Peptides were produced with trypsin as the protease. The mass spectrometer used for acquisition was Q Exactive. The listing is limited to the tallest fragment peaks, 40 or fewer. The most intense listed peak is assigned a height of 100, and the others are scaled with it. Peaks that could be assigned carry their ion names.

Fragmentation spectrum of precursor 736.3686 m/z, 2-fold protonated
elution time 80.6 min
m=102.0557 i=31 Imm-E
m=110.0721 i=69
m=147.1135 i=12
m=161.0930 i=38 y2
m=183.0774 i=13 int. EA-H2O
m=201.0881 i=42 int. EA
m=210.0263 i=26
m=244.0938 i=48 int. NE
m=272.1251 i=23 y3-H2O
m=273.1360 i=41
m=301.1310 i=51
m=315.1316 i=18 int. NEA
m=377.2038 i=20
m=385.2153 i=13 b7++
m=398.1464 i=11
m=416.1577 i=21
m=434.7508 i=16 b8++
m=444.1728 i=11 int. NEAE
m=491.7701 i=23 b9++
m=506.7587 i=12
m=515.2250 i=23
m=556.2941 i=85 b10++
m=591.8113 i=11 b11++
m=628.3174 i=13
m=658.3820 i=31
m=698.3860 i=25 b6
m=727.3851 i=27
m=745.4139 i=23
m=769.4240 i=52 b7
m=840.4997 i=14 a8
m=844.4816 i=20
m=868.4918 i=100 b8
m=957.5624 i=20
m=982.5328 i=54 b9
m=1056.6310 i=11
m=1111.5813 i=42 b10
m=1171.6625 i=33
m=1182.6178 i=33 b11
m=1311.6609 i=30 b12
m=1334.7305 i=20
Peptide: VRLEAEAVNEAEAA (90%)
Mods: none; Elemental formula: C61H102N18O24; Precursor mass error: -6.0 ppm; Share of listed intensity explained: 60%; Cleavages seen: 7 of 13; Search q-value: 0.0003; Measured neutral mass: 1470.723 Da
Probably co-isolated: HYDVIVSPAITEK/2 at m/z 736.40, with y1 147.1135, b2 301.1310, y3 377.2038, b3 416.1577, b4 515.2250, y6 658.3820, b6 727.3851, y7 745.4139, y8 844.4816, y9 957.5624, y10 1056.6310, y11 1171.6625, y12 1334.7305